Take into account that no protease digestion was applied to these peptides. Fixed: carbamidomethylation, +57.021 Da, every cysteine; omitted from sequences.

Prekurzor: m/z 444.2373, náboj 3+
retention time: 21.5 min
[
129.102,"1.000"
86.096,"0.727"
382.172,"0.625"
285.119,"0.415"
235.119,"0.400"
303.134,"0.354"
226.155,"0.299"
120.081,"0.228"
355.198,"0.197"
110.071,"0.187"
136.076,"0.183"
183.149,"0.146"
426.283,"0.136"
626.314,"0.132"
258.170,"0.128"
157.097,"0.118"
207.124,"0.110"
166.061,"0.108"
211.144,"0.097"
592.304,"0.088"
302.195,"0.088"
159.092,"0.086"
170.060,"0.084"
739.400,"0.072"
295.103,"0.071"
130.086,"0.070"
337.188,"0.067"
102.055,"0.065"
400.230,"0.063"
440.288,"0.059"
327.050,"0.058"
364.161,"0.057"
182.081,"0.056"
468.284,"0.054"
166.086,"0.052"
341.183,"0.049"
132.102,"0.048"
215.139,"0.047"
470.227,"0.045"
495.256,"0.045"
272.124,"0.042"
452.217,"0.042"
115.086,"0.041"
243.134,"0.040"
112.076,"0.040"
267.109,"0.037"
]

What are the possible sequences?
GVDPKEIPLPHE
Chance of being right: 99%

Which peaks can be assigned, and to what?
285.119: y2
382.172: y3
495.256: y4
592.304: y5
157.097: b2
272.124: b3
626.314: b6
739.400: b7
267.109: y2-H2O
364.161: y3-H2O
129.102: a2
183.149: internal-IP-CO
207.124: internal-PH-CO
211.144: internal-IP
215.139: internal-EI-CO
226.155: internal-PK
235.119: internal-PH
243.134: internal-EI
337.188: internal-PKE-H2O
341.183: internal-DPK
355.198: internal-PKE
468.284: internal-PKEI
470.227: internal-DPKE
86.096: imm. L/I
102.055: imm. E
110.071: imm. H